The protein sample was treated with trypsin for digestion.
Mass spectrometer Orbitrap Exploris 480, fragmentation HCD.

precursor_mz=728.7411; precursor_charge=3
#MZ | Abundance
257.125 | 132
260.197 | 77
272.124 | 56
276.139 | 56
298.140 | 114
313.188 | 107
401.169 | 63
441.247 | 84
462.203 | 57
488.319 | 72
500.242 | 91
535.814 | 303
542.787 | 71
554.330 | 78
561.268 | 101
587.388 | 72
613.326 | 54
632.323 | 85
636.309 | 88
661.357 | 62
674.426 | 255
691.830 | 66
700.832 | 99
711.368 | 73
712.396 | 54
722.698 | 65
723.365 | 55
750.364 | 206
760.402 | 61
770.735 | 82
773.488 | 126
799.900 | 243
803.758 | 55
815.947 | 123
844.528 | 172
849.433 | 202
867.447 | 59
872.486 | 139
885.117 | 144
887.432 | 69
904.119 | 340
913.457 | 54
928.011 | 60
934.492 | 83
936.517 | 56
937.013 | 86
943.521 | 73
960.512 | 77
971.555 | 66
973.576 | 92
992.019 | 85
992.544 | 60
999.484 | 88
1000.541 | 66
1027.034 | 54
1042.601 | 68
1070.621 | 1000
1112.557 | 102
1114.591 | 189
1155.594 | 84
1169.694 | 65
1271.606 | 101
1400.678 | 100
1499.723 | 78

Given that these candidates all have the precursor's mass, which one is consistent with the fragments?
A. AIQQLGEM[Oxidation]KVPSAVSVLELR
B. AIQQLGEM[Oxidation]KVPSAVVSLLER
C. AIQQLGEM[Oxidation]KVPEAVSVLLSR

Answer: C, AIQQLGEM[Oxidation]KVPEAVSVLLSR. Tally of matched b and y ions: 13 for A, 13 for B and 18 for C.

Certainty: 99%
Explained peaks:
y4	488.319
y5	587.388
y6	674.426
y7	773.488
y8	844.528
y9	973.576
y10	1070.621
y10 2+	535.814
y11	1169.694
y15 2+	815.947
y16 2+	872.486
y17 2+	936.517
y18 2+	1000.541
b3	313.188
b4	441.247
b5	554.330
b8	887.432
b10	1114.591
y17-NH3 2+	928.011
b7-NH3	723.365
internal QQ	257.125
internal M[Oxidation]K	276.139
internal PEA	298.140
internal GEM[Oxidation]K	462.203
y17 2+ 13C	937.013